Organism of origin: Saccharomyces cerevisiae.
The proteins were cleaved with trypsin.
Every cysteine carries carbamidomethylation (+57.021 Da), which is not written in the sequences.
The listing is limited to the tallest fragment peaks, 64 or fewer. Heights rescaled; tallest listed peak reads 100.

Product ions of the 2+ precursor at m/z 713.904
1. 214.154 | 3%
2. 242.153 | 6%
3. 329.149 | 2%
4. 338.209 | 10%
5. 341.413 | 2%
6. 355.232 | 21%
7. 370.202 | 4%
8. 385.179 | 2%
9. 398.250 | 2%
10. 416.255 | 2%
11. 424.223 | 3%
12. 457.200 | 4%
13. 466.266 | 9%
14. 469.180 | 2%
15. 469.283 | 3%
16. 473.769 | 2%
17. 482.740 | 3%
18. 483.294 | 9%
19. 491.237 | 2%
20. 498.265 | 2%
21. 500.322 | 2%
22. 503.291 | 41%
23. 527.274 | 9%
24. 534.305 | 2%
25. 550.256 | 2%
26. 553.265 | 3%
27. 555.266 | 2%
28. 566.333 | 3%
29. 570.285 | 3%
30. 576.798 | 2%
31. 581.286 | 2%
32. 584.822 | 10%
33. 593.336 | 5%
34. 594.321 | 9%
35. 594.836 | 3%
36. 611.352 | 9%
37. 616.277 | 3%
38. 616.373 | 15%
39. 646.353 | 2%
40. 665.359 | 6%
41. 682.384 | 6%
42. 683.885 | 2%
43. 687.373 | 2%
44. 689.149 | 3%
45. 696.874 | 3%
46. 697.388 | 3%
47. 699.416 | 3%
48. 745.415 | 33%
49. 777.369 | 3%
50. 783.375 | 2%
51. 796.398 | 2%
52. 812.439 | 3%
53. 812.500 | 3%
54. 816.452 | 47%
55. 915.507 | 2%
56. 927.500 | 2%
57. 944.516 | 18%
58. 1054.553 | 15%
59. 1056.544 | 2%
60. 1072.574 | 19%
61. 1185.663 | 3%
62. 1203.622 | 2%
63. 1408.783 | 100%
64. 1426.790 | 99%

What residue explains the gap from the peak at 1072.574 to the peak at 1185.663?
The peaks are 113.089 apart, matching leucine or isoleucine (L/I) with residue mass 113.084.

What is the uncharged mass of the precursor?
With 1.00728 as the proton mass, (m/z − 1.00728) × 2 = 1425.793 Da.

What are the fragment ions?
- y3, 416.255
- y4, 503.291
- y5, 616.373
- y6, 745.415
- y7, 816.452
- y8, 944.516
- y9, 1072.574
- y10, 1185.663
- y10^2, 593.336
- b2, 242.153
- b3, 355.232
- b4, 483.294
- b5, 611.352
- b6, 682.384
- y3-H2O, 398.250
- y8-NH3, 927.500
- y9-H2O, 1054.553
- y10-NH3^2, 584.822
- b3-NH3, 338.209
- b4-NH3, 466.266
- b5-NH3, 594.321
- b6-NH3, 665.359
- a2, 214.154
- p, 1426.790
- int. QQAE, 457.200

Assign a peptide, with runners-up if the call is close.
* QLLQQAEISQLR | very strong, 99%

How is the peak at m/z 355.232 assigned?
What appears at m/z 355.232 is b3, namely the first 3 residues (QLL), charge 1+.

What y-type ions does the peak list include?
y3, y4, y5, y6, y7, y8, y9 and y10.